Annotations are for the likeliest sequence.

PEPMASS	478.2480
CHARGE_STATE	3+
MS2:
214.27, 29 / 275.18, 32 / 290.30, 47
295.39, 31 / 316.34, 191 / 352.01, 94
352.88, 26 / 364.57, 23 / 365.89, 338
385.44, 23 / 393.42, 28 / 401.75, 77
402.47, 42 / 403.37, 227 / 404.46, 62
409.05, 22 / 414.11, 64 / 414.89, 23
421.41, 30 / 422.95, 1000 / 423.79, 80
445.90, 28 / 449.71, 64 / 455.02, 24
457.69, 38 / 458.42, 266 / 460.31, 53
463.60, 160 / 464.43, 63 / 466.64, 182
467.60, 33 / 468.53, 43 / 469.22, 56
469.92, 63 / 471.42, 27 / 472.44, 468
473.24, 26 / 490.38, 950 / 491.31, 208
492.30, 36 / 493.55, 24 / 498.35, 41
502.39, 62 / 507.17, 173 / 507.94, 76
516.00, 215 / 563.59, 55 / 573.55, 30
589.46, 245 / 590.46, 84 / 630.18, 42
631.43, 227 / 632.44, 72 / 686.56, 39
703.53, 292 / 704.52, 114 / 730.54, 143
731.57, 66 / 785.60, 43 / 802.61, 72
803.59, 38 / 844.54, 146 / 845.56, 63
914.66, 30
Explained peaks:
290.30	y2 +DR
403.37	y3 +I
490.38	y4 +S
589.46	y5 +V
703.53	y6 +N
802.61	y7 +V
466.64	y8^2+ +E
275.18	b2 +HH
502.39	b4 +QV
631.43	b5 +E
316.34	b5^2+
730.54	b6 +V
365.89	b6^2+
844.54	b7 +N
422.95	b7^2+
463.60	b8-H2O^2+
516.00	b9^2+ or y9^2+
404.46	y3 iso1
491.31	y4 iso1
590.46	y5 iso1
632.44	b5 iso1
704.52	y6 iso1
731.57	b6 iso1
803.59	y7 iso1
845.56	b7 iso1
Sequences that fit:
1) HHQVEVNVSIDR | 99%
Chemical formula: C60H97N21O20
Calculated mass: 1431.7219 Da
Mass error: +0.2 ppm
Intensity explained: 68%
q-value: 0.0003
Observed mass: 1431.722 Da
Residues whose order the peaks leave open: Q3-V4, D11-R12

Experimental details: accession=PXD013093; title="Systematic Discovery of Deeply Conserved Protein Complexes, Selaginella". Source species: Selaginella moellendorffii. Experimental condition: run type: fraction series; material: green tissue; extract: native protein extract, size exclusion chromatography; fraction: SEC fraction 30. For digestion, trypsin was used. Spectra from Orbitrap Fusion Lumos. Expect fragment mass errors of up to 0.5 m/z.